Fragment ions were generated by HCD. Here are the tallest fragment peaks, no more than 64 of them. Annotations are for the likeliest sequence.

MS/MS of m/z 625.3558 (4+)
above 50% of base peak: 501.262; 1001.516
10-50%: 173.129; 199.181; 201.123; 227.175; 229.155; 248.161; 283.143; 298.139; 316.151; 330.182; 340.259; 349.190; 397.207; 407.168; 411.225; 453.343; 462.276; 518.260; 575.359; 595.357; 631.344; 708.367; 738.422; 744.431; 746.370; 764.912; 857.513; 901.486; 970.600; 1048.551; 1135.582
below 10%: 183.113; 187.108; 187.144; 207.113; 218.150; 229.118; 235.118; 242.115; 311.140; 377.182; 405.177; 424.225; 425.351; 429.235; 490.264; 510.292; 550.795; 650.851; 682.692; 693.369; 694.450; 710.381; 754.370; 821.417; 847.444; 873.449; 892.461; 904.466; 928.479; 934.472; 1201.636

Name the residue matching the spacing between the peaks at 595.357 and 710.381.
gap=115.024; residue=aspartate (D); residue mass=115.027

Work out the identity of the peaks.
y_9+ 1001.516, y_9++ 501.262, y_5+ 595.357, b_2+ 227.175, a_2+ 199.181, b_3+ 340.259, internal-VT-CO 173.129, internal-VT 201.123, y_13++ 708.367, b_8+ 857.513, internal-PGHD 407.168, internal-N[Deamidated]VT-H2O 298.139, internal-PGSYII 631.344, internal-PGSYI 518.260, internal-N[Deamidated]VT 316.151, y_14++ 764.912, b_4+ 453.343, b_9+ 970.600, y_2+ 248.161, y_19+++ 682.692, y_12++ 650.851, internal-IN[Deamidated] 229.118, internal-VT-H2O 183.113, internal-PGSY 405.177, y_7++ 424.225, y_11+ 1201.636, b_7+ 694.450, y_8+ 904.466, y_6+ 710.381, internal-PH 235.118, internal-IN[Deamidated]VT 429.235, internal-PGS 242.115, a_4+ 425.351, y_7+ 847.444, y_10++ 550.795

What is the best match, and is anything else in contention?
LLLLPGSYIIN[Deamidated]VTVPGHDPHITK (confidence 0.99)

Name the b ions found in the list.
b2, b3, b4, b7, b8 and b9.

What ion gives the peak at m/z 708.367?
m/z 708.367 is identified as y_13++, representing the last 13 residues (NVTVPGHDPHITK), charge 2+.

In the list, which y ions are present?
y2, y5, y6, y7, y8, y9, y10, y11, y12, y13, y14 and y19.